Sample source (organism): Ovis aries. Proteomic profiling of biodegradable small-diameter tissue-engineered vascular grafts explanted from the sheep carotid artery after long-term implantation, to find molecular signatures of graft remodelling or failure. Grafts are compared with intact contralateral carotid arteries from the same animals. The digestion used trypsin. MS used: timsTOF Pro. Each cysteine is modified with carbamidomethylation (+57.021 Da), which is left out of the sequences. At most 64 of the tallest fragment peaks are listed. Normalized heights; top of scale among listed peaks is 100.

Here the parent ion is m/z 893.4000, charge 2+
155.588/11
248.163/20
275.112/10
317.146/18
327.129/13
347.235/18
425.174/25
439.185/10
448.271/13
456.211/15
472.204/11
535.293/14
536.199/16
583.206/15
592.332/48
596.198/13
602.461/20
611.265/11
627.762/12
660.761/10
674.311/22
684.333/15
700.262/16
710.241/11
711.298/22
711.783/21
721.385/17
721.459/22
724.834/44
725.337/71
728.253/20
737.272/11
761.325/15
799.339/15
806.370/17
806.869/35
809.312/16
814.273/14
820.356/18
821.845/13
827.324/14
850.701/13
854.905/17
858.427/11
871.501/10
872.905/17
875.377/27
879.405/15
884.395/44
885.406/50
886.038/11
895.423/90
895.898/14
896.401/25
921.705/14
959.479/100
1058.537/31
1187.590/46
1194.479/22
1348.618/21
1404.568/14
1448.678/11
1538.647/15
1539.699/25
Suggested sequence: SSYTCEVTHEGSTVTK
Probability: 0.99
Runners-up: none in contention
Elemental formula: C73H116N20O30S
Monoisotopic mass: 1784.7887 Da
Precursor error: -1.8 ppm
Backbone bonds with an ion: 13 of 15
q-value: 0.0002
Order not fixed by the main ion series: G11-S12
Peak assignments: y9 at 959.479, y13²⁺ iso1 at 725.337, y6 at 592.332, y11 at 1187.590, y13²⁺ at 724.834, parent-H2O²⁺ at 884.395, y10 at 1058.537, y12²⁺ at 674.311, b13-H2O²⁺ at 711.298, b10 at 1194.479, y2 at 248.163, b6 at 728.253, b15²⁺ at 820.356, y3 at 347.235, y7 at 721.385, y14²⁺ at 806.370, a6 at 700.262, b7-H2O at 809.312, b14 at 1538.647, b7 at 827.324, y4 at 448.271, y13 at 1448.678, y8 at 858.427, b6-H2O at 710.241, b12-H2O²⁺ at 660.761, b4 at 439.185